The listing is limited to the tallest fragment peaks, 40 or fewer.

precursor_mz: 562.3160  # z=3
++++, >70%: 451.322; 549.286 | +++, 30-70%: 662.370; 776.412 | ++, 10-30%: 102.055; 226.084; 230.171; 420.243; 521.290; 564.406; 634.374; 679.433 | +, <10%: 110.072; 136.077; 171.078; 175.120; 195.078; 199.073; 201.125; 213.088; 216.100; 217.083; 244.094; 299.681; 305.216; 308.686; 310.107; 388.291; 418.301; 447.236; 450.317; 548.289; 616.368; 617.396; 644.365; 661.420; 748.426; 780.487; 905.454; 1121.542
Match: [TMTpro]-DEINETDLK[TMTpro]
Conf.: 99%
Modified residues: a TMTpro tag on the N-terminus and a TMTpro tag on K9; Theoretical neutral mass: 1683.9176 Da; Explained intensity: 81%; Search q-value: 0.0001; Protein: Amino acid transporter heavy chain SLC3A2 (Slc3a2, P10852); Residues: 163-171; Observed mass: 1683.926 Da; Order not shown by the fragments: none
Interpreted peaks: 549.286 [b2+], 451.322 [y1+], 662.370 [b3+], 776.412 [b4+], 564.406 [y2+], 420.243 [b1+], 102.055 [Imm-E], 679.433 [y3+], 521.290 [a2+], 634.374 [a3+], 226.084 [internal NE-H2O], 244.094 [internal NE], 305.216 [whole tag], 905.454 [b5+], 780.487 [y4+], 216.100 [internal NE-CO], 1121.542 [b7+], 661.420 [y3-H2O+], 644.365 [b3-H2O+], 217.083 [internal TD], 199.073 [internal TD-H2O]

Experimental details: Sample: Mus musculus. Experimental condition: material: medial prefrontal cortex. Proteins were digested with trypsin. Data acquired on Orbitrap Fusion Lumos.